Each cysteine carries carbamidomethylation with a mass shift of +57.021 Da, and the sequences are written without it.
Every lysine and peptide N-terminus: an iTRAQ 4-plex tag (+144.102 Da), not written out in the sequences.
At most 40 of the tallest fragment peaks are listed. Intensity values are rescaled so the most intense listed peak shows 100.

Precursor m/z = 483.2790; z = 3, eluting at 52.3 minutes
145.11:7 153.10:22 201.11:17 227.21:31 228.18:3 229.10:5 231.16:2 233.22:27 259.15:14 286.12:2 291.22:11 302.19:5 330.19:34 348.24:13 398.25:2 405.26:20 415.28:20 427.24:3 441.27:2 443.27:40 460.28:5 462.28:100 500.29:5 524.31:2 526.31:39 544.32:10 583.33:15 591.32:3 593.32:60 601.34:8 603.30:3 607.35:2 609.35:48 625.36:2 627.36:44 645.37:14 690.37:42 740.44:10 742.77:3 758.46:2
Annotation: 462.28 is y(4) | 593.32 is y(5) | 627.36 is b(5)-H2O | 690.37 is y(6) | 443.27 is b(3) | 526.31 is b(4)-H2O | 330.19 is b(2) | 405.26 is y(3) | 415.28 is a(3) | 201.11 is internal PM-CO | 259.15 is b(1) | 645.37 is b(5) | 348.24 is y(2) | 291.22 is y(1) | 740.44 is b(6)-H2O | 544.32 is b(4) | 145.11 is cleaved tag | 302.19 is a(2) | 229.10 is internal PM | 286.12 is internal PMG | 758.46 is b(6) | 231.16 is a(1)
Matches:
  NALTTLPMGGGK	high, 99%
Molecular formula: C57[13C]6H110N16[15N]2O18S
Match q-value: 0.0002
Measured neutral mass: 1446.815 Da
Order not shown by the fragments: none

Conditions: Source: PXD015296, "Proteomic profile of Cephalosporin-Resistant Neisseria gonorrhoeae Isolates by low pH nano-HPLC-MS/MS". The sample was taken from Neisseria gonorrhoeae. Sample details: material: cells; medium: GC agar; time: 20 h growth; extract: whole-cell lysate, tryptic peptides; itraq channels: reference strain ATCC 49226 (114) and three cephalosporin-resistant clinical isolates (115, 116, 117). Cleavage enzyme: trypsin. Which instrument? Q Exactive.